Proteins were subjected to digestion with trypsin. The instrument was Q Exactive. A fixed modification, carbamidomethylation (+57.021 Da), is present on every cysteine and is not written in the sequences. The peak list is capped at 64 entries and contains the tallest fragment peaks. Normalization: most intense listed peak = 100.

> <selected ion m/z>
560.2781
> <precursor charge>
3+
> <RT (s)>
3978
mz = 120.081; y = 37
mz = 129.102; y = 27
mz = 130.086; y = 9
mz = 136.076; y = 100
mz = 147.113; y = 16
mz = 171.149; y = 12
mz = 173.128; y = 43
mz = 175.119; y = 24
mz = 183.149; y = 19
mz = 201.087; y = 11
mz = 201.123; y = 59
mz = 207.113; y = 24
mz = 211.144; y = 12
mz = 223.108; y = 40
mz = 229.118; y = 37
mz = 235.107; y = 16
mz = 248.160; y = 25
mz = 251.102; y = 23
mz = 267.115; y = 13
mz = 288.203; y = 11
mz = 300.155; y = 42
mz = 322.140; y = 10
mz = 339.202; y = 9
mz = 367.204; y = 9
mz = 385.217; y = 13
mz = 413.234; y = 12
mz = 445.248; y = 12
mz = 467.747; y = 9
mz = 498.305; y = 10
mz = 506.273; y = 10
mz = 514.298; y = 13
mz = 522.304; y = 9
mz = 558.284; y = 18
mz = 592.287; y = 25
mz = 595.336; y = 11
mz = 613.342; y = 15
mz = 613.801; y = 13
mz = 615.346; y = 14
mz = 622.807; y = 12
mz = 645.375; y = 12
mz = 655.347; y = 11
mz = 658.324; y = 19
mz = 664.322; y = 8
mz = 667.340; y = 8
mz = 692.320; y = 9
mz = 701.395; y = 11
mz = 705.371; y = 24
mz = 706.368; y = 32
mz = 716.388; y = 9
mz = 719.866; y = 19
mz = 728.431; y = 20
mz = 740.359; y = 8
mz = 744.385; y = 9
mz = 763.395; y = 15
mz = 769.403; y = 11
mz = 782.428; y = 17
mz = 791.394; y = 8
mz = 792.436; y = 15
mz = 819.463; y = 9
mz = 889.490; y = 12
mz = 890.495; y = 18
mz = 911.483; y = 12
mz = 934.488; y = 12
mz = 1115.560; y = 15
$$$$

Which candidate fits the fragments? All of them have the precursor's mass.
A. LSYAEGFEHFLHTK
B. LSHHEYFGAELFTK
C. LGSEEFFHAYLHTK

Result: A, LSYAEGFEHFLHTK. How many b and y ions does each candidate match? 12 for A, 3 for B and 4 for C.

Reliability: 99%
Fragment assignments:
  120.081 imm F
  129.102 y1-H2O
  130.086 y1-NH3
  136.076 imm Y
  147.113 y1
  173.128 a2
  201.123 b2
  248.160 y2
  322.140 internal-SYA
  367.204 y3-H2O
  385.217 y3
  498.305 y4
  558.284 y9^2+
  613.801 y10-H2O^2+
  622.807 y10^2+
  645.375 y5
  658.324 y11^2+
  782.428 y6
  911.483 y7
  1115.560 y9